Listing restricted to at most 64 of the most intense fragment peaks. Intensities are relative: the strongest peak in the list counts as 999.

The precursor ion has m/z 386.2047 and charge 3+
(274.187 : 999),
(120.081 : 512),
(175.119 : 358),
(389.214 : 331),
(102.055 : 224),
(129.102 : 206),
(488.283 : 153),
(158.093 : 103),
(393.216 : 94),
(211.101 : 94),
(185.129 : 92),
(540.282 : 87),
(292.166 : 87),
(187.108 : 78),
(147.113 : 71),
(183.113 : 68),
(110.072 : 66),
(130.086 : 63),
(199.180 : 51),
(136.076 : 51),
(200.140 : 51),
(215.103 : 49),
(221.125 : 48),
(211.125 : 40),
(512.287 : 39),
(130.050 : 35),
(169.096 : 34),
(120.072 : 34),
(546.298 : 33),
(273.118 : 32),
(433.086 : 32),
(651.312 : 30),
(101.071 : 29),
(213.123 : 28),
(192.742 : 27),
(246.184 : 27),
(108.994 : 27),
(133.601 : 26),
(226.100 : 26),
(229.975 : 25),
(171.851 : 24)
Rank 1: KYTFEVDVR, 99%
Formula: C53H81N13O16; Monoisotopic mass: 1155.5924 Da; Explained intensity: 71%; Source protein: Large ribosomal subunit protein uL23 (rplW, P42924); Location: 25-33; Measured neutral mass: 1155.592 Da
Peak annotations: imm E = 102.055, imm F = 120.081, imm Y = 136.076, y1-NH3+ = 158.093, y1+ = 175.119, int(VD-CO) = 187.108, int(VD) = 215.103, y2+ = 274.187, b2+ = 292.166, y3+ = 389.214, b3+ = 393.216, y4+ = 488.283, a4+ = 512.287, b4+ = 540.282, b5-H2O+ = 651.312

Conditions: Source organism: Bacillus subtilis subsp. subtilis str. 168. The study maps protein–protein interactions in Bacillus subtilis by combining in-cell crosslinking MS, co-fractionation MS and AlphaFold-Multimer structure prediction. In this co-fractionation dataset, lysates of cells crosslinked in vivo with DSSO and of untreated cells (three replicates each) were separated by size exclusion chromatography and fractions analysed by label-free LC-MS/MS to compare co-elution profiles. Conditions of this sample: strain: 168. Protease: trypsin. Spectra were acquired on Q Exactive.